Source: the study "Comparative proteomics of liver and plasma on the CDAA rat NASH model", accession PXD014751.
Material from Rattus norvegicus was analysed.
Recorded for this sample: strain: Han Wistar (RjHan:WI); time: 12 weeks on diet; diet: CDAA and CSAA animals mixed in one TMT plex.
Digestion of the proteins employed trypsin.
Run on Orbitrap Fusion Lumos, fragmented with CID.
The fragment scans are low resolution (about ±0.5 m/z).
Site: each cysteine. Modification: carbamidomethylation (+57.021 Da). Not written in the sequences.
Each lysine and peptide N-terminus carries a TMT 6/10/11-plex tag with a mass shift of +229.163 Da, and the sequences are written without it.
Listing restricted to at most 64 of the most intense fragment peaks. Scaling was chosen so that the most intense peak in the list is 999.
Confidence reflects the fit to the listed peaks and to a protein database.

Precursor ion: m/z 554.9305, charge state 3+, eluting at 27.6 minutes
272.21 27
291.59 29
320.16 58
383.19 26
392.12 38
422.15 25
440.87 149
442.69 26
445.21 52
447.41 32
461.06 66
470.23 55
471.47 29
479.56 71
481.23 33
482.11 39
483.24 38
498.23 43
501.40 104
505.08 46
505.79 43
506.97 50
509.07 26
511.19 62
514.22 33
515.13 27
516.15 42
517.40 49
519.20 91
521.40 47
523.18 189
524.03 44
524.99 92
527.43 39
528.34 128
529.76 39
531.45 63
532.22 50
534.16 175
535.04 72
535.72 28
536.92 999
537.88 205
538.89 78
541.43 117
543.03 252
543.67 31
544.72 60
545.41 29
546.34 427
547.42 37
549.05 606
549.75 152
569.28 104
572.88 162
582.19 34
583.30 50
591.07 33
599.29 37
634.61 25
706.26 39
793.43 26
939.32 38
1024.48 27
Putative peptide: SQHGSGSSHSSGYR, 0.99
Chemical formula: C64[13C]4H104N23[15N]O25
Calculated monoisotopic mass: 1661.7709 Da
Bond coverage: 8 of 13
Protein: Hornerin (HRNR, Q86YZ3)
Location: 714-727
Taxon: Homo sapiens
Neutral mass: 1661.770 Da
Termini: one end was not made by the enzyme
Order not shown by the fragments: S1-Q2, S5-G6, S11-R14
Fragment assignments:
440.87 y_8++
445.21 b_2
482.11 y_4
541.43 y_11++
549.05 precursor-H2O+++
569.28 y_5
706.26 y_6
793.43 y_7
1024.48 y_10